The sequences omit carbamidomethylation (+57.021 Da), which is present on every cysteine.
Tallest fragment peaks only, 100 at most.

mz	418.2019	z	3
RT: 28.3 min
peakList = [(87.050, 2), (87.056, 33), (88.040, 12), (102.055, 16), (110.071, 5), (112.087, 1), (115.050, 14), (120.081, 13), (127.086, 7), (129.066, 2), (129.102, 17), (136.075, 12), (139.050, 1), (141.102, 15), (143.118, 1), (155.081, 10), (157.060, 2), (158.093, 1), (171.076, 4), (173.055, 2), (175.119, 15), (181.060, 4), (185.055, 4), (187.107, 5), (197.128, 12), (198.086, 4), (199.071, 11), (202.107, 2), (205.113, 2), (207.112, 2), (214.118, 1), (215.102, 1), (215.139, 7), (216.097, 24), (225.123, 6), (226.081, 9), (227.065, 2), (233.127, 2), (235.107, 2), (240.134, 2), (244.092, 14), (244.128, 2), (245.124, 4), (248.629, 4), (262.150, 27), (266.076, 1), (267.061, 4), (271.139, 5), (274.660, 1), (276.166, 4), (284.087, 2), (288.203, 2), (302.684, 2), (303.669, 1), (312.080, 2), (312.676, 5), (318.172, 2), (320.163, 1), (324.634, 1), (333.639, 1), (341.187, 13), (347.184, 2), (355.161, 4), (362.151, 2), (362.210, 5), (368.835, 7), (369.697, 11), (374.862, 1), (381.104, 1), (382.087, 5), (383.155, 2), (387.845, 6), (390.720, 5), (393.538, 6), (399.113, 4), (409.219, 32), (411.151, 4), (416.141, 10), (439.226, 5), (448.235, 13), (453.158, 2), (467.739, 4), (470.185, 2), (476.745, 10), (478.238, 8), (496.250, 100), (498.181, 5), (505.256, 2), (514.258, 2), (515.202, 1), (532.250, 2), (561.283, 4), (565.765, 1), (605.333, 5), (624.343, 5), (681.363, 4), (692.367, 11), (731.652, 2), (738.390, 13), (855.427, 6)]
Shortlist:
1) NEGDVK[GG]SFSR [near certain, 99%]
Modified residues: a diglycine remnant of ubiquitin on K6; Precursor error: -0.4 ppm; Explained intensity: 56%; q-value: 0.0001; From protein: Induced myeloid leukemia cell differentiation protein Mcl-1 homolog (Mcl1, P97287); Taxon: Mus musculus; Observed mass: 1251.584 Da; Residues the ladder does not order: N1-E2
Fragment annotation: 87.06 [a1] | 88.04 [Imm-D] | 102.06 [Imm-E] | 112.09 [Imm-R-NH3] | 120.08 [Imm-F] | 158.09 [y1-NH3] | 173.06 [internal GD] | 175.12 [y1] | 187.11 [internal DV-CO] | 205.11 [y3++] | 207.11 [internal SF-CO] | 215.10 [internal DV] | 216.10 [a2] | 226.08 [b2-H2O] | 227.07 [b2-NH3] | 235.11 [internal SF] | 244.09 [b2] | 245.12 [y2-NH3] | 248.63 [y4++] | 262.15 [y2] | 284.09 [b3-NH3] | 369.70 [y5++] | 399.11 [b4-NH3] | 409.22 [y3] | 416.14 [b4] | 467.74 [y7-H2O++] | 476.75 [y7++] | 478.24 [y4-H2O] | 496.25 [y4] | 498.18 [b5-NH3] | 505.26 [y8++] | 514.26 [internal GDVK[GG]] | 738.39 [y5]

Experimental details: Taxon: Mus musculus. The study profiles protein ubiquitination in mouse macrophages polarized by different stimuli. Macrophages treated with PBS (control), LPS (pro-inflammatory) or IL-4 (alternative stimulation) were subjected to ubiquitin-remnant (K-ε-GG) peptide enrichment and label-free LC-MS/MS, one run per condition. Conditions of this sample: material: macrophages; treatment: lipopolysaccharide; extract: K-ε-GG ubiquitin remnant peptide enrichment. Proteolysis: trypsin. The instrument in this experiment was Q Exactive; ions were fragmented by HCD.